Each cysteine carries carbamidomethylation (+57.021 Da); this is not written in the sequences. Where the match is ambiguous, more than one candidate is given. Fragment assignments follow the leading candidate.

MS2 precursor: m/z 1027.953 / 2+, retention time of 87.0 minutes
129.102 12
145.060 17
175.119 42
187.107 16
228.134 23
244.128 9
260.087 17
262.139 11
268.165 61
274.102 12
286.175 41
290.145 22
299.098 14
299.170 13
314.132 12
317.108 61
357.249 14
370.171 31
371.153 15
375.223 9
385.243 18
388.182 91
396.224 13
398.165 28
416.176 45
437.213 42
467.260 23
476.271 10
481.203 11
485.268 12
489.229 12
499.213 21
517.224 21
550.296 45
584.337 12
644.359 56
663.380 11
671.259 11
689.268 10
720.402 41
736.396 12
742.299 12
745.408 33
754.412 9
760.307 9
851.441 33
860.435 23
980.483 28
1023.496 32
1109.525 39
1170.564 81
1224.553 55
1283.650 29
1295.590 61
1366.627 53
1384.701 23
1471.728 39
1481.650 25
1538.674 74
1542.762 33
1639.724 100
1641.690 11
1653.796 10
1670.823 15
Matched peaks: 175.12 y1+ +R | 290.15 y2+ +D | 437.21 y3+ +F | 550.30 y4+ +L | 663.38 y5+ +L | 720.40 y6+ +G | 851.44 y7+ +M | 980.48 y8+ +E | 1109.53 y9+ +E | 1224.55 y10+ +D | 1295.59 y11+ +A | 1366.63 y12+ +A | 1481.65 y13+ +D | 1538.67 y14+ +G | 1639.72 y15+ +T | 145.06 b2+ +SG | 260.09 b3+ +D | 317.11 b4+ +G | 416.18 b5+ +V | 517.22 b6+ +T | 689.27 b8+ +GD | 760.31 b9+ +A | 299.10 b4-H2O+ | 398.17 b5-H2O+ | 499.21 b6-H2O+ | 671.26 b8-H2O+ | 742.30 b9-H2O+ | 388.18 a5+ | 489.23 a6+ | 274.10 internal TGD
Leading candidate: SGDGVTGDAADEEMGLLFDR (0.99)
Modified residues: none
Formula: C84H131N23O35S
Calculated monoisotopic mass: 2053.8899 Da
Share of listed intensity explained: 58%
Cleavages seen: 18 of 19
Observed mass: 2053.891 Da
Probable co-eluting peptide: VSVVQASTIFYDTPATLDK (2+, m/z 1028.04): 187.11 b2+ | 262.14 y2+ | 286.18 b3+ | 375.22 y3+ | 385.24 b4+ | 476.27 y4+ | 584.34 b6+ | 644.36 y6+ | 745.41 y7+ | 860.44 y8+ | 1023.50 y9+ | 1170.56 y10+ | 1283.65 y11+ | 1384.70 y12+ | 1471.73 y13+ | 1542.76 y14+ | 1670.82 y15+

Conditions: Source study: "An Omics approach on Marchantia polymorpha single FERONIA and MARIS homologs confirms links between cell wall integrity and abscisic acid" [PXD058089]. The sample under study is from Marchantia polymorpha. Sample details: run type: fraction series; material: thallus with rhizoids; pooled conditions: Tak-1, Tak-2, Mpfer-1, Mpmri-1; extract: strong cation exchange fractionation; fraction: SCX fraction 5. The protease used was trypsin. The mass spectrometer used was Q Exactive Plus, with HCD as the fragmentation method.